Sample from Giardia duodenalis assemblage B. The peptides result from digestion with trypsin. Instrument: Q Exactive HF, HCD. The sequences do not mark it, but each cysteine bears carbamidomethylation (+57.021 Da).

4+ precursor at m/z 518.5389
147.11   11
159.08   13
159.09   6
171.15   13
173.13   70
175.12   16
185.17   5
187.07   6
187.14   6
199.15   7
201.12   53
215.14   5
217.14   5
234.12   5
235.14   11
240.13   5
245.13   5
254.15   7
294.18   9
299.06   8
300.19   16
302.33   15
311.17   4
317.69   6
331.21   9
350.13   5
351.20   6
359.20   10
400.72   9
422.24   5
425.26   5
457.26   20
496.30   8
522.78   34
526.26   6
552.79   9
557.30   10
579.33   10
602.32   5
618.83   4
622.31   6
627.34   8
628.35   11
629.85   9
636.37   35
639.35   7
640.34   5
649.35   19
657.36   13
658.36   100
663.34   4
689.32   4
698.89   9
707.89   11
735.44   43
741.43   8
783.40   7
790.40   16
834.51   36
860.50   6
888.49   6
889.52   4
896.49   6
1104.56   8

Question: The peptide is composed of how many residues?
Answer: 19 residues.

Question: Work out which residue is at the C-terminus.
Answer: That is arginine (R).

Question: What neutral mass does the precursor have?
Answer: Subtract 1.00728 from the m/z and multiply the result by 4: 2070.126 Da.

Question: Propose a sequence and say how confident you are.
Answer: EKATNLVGTLMLSRPEVGR (near certain, 99%)

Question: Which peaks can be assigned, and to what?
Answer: y1 at 175.12 | b2-H2O at 240.13 | b3-H2O at 311.17 | y3 at 331.21 | y7(2+) at 400.72 | y8(2+) at 457.26 | y9(2+) at 522.78 | b5-H2O at 526.26 | y5 at 557.30 | y10(2+) at 579.33 | y11(2+) at 629.85 | b6-H2O at 639.35 | y12-H2O(2+) at 649.35 | b6 at 657.36 | y12(2+) at 658.36 | y13-H2O(2+) at 698.89 | y13(2+) at 707.89 | b9-H2O at 896.49
Probable co-eluting peptide: SLVVITAGFK, 2+, precursor 517.82. Ions: y1 at 147.11 | b2 at 201.12 | y2 at 294.18 | b3 at 300.19 | y3 at 351.20 | y4 at 422.24 | y6 at 636.37 | y7 at 735.44 | y8 at 834.51